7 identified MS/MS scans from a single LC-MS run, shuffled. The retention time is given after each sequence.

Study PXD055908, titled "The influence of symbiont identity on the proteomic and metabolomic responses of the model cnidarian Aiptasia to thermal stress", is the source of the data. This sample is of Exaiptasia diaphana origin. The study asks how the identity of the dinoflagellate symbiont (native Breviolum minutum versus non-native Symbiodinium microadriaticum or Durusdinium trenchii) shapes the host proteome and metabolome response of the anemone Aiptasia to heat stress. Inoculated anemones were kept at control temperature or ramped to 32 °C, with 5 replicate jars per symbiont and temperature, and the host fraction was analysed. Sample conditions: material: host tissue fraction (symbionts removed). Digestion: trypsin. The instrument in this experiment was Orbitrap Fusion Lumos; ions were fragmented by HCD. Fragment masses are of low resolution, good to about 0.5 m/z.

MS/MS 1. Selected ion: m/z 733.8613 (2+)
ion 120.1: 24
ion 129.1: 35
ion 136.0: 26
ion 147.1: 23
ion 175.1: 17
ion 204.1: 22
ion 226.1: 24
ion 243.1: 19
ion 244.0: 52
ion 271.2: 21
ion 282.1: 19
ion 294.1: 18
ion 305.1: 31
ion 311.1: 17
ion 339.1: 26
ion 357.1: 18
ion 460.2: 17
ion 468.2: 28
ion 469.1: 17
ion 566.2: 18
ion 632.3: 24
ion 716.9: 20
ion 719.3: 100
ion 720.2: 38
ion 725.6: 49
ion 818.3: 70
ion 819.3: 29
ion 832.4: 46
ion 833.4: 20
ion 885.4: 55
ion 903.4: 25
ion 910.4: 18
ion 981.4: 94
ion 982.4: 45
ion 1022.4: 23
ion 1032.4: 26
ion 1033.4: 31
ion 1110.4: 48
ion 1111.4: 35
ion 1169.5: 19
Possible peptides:
  ENLEYVSALESGR | firm
Assigned peaks: 136.0 (Imm-Y), 175.1 (y1), 226.1 (b2-18), 244.0 (b2), 339.1 (b3-18), 357.1 (b3), 468.2 (b4-18), 632.3 (y6), 719.3 (y7), 720.2 (y7 isotope), 725.6 (precursor-17^2+), 818.3 (y8), 819.3 (y8 isotope), 981.4 (y9), 982.4 (y9 isotope), 1110.4 (y10), 1111.4 (y10 isotope)
RT (min): 60.7

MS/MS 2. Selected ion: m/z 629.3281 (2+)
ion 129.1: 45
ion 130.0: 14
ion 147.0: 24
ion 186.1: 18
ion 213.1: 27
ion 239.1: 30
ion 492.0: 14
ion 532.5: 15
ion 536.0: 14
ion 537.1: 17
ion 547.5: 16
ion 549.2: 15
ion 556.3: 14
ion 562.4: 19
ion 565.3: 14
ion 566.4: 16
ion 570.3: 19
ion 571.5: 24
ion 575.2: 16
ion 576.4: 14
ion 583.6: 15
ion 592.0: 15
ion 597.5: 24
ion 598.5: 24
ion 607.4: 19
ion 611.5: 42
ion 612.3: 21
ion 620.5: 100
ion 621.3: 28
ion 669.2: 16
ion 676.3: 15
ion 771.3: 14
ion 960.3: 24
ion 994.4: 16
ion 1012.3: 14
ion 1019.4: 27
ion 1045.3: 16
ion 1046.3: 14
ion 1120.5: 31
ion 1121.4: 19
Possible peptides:
  HTNTELTSQVK | firm
Assigned peaks: 129.1 (y1-18), 147.0 (y1), 239.1 (b2), 556.3 (b10^2+), 562.4 (y5), 620.5 (precursor-18^2+), 994.4 (b9-18), 1012.3 (b9), 1019.4 (y9), 1120.5 (y10), 1121.4 (y10 isotope)
RT (min): 18.7

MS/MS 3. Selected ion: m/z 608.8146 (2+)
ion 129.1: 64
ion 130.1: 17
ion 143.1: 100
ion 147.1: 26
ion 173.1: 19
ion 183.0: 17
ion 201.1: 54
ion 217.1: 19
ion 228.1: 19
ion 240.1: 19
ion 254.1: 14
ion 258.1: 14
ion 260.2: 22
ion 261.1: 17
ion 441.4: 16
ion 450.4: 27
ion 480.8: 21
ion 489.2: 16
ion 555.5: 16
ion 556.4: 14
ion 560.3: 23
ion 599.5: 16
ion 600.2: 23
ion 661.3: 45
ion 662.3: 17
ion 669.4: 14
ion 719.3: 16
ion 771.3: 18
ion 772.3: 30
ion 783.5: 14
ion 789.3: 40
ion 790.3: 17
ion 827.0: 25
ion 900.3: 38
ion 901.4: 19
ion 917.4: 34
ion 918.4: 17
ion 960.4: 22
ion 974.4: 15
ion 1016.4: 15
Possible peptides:
  EAVQQTANDLK | firm
Assigned peaks: 129.1 (y1-18), 147.1 (y1), 173.1 (a2), 183.0 (b2-18), 201.1 (b2), 260.2 (y2), 450.4 (y8-18^2+), 489.2 (y4), 560.3 (y5), 661.3 (y6), 662.3 (y6 isotope), 789.3 (y7), 790.3 (y7 isotope), 917.4 (y8), 918.4 (y8 isotope), 1016.4 (y9)
RT (min): 27.7

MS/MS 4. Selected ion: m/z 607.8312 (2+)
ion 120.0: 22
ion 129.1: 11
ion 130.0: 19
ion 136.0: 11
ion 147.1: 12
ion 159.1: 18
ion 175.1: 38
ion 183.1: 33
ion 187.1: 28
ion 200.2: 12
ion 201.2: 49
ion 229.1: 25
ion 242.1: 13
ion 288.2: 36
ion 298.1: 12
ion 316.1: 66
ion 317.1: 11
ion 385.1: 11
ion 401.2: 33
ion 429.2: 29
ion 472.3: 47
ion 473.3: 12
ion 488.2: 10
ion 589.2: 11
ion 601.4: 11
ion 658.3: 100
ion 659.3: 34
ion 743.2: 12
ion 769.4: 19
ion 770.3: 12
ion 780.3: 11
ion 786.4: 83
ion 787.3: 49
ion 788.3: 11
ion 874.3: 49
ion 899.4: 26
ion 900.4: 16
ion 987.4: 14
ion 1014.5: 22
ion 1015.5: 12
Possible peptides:
  (ac)-SADLQWAIIR | firm
Assigned peaks: 130.0 (b1), 159.1 (Imm-W), 175.1 (y1), 183.1 (b2-18), 201.2 (b2), 288.2 (y2), 298.1 (b3-18), 316.1 (b3), 401.2 (y3), 429.2 (b4), 472.3 (y4), 473.3 (y4 isotope), 658.3 (y5), 659.3 (y5 isotope), 743.2 (b6), 769.4 (y6-17), 770.3 (y6-17 isotope), 786.4 (y6), 787.3 (y6 isotope), 899.4 (y7), 900.4 (y7 isotope), 1014.5 (y8), 1015.5 (y8 isotope)
RT (min): 84.1

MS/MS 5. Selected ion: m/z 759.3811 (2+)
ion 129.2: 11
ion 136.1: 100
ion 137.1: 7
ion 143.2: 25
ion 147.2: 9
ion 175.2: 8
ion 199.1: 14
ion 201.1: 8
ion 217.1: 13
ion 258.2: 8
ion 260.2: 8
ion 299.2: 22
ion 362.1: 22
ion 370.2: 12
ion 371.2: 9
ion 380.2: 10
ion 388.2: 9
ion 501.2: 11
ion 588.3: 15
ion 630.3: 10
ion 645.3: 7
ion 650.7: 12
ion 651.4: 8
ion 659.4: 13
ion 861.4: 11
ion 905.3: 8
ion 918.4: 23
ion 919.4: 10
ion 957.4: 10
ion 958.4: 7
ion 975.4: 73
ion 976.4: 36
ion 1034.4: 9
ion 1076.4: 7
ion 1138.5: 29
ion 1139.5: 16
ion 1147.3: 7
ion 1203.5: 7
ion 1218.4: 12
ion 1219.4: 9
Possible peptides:
  ESYYGGTTASLQLK | firm
Assigned peaks: 136.1 (Imm-Y), 147.2 (y1), 199.1 (b2-18), 217.1 (b2), 260.2 (y2), 362.1 (b3-18), 370.2 (y3-18), 380.2 (b3), 388.2 (y3), 501.2 (y4), 588.3 (y5), 651.4 (y12^2+), 659.4 (y6), 861.4 (y8), 918.4 (y9), 919.4 (y9 isotope), 957.4 (y10-18), 975.4 (y10), 976.4 (y10 isotope), 1138.5 (y11), 1139.5 (y11 isotope)
RT (min): 53.6

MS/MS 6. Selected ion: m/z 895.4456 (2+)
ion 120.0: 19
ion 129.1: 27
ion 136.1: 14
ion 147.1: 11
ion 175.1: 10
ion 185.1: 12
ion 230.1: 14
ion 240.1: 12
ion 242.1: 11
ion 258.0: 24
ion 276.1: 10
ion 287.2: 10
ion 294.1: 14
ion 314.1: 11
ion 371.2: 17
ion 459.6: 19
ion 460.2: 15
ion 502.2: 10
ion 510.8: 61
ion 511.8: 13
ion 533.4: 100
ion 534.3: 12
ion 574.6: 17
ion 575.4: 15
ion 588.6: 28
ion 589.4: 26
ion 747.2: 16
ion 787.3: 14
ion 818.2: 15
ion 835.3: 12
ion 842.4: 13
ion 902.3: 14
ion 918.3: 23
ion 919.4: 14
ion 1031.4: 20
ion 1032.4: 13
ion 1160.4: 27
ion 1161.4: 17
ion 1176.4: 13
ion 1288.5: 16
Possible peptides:
  SSTLLQEEDIEEIQR | firm
Assigned peaks: 147.1 (a2), 175.1 (y1 or b2), 258.0 (b3-18), 276.1 (b3), 371.2 (b4-18), 502.2 (b5), 787.3 (y6), 902.3 (y7), 1031.4 (y8), 1032.4 (y8 isotope), 1160.4 (y9), 1161.4 (y9 isotope), 1288.5 (y10)
RT (min): 63.2

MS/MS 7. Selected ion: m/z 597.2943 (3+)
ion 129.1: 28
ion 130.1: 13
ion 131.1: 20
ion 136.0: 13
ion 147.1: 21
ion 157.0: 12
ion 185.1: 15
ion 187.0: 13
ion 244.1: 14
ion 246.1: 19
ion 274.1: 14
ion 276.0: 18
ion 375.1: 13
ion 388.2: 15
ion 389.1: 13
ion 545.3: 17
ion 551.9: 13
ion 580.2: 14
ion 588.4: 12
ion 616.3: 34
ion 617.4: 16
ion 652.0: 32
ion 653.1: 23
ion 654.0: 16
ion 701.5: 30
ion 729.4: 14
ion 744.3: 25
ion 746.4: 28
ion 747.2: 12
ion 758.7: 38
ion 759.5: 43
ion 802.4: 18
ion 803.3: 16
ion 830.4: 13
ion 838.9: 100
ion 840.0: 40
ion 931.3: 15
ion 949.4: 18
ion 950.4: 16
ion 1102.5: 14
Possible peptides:
  IC(cam)DVAEGDKADIDAAVK | firm
Assigned peaks: 129.1 (y1-18), 147.1 (y1), 246.1 (y2), 274.1 (b2), 388.2 (y4), 551.9 (y11^2+), 616.3 (y6), 617.4 (y6 isotope), 652.0 (y13^2+), 701.5 (y14^2+), 758.7 (y15^2+), 802.4 (y8), 838.9 (y16^2+), 1102.5 (y11)
RT (min): 44.1